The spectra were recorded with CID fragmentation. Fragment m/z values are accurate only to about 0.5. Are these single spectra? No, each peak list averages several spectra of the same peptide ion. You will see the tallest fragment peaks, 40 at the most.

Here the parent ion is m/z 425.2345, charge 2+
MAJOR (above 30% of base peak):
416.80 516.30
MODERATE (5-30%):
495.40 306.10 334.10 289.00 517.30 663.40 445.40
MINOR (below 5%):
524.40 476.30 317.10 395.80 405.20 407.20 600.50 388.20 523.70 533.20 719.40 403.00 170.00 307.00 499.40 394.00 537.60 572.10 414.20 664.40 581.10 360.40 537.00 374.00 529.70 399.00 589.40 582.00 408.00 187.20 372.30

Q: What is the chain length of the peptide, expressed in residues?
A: It contains 7 residues.

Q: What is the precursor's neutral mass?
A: 848.454 Da. Working: subtract the proton mass 1.00728 from the m/z, then multiply by 2.

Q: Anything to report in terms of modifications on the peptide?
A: None.

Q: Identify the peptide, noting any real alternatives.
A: {"WFAAINK": "secure"}

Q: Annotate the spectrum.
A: 306.10 = a2, 334.10 = b2, 405.20 = b3, 445.40 = y4, 476.30 = b4, 516.30 = y5, 517.30 = y5 M+1, 589.40 = b5, 663.40 = y6, 664.40 = y6 M+1

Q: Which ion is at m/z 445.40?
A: The ion y4 accounts for m/z 445.40: the last 4 residues (AINK), charge 1+.

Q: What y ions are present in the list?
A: y4, y5 and y6.

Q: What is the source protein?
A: 1-(5-phosphoribosyl)-5-[(5-phosphoribosylamino)methylideneamino] imidazole-4-carboxamide isomerase (SPAC3F10.09, Q10184), residues 147 to 153.

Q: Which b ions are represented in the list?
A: b2, b3, b4 and b5.